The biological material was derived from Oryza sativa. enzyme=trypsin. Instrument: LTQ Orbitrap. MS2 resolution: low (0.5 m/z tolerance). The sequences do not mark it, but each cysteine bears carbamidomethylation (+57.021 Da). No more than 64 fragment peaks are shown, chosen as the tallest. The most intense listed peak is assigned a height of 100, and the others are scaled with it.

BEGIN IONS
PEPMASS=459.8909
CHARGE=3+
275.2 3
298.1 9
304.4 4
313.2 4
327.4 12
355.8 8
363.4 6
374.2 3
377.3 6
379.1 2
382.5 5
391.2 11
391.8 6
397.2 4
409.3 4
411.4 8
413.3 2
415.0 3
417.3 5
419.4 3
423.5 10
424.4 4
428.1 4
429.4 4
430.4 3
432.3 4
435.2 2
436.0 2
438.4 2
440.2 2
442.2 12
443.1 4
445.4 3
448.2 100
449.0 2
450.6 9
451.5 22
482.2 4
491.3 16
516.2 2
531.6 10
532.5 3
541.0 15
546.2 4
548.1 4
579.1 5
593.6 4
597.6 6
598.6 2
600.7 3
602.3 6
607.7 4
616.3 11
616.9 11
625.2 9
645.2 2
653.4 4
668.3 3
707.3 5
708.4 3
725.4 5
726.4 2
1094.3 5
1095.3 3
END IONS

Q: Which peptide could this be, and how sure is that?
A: CHFAHGAAELHK
Confidence: high, 99%
Other possibilities: n/a

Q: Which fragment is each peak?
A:
b9 2+: 491.3
y10 2+: 541.0
b5 2+: 327.4
b11 2+: 616.3
b7 2+: 391.2
a5: 625.2
b2: 298.1
b11 3+: 411.4
b6 2+: 355.8
y7 2+: 363.4
y7: 725.4
y3: 397.2
b5: 653.4
y7 isotope: 726.4
b4: 516.2

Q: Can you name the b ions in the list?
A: b2, b4, b5, b6, b7, b9 and b11.

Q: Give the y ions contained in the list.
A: y3, y7 and y10.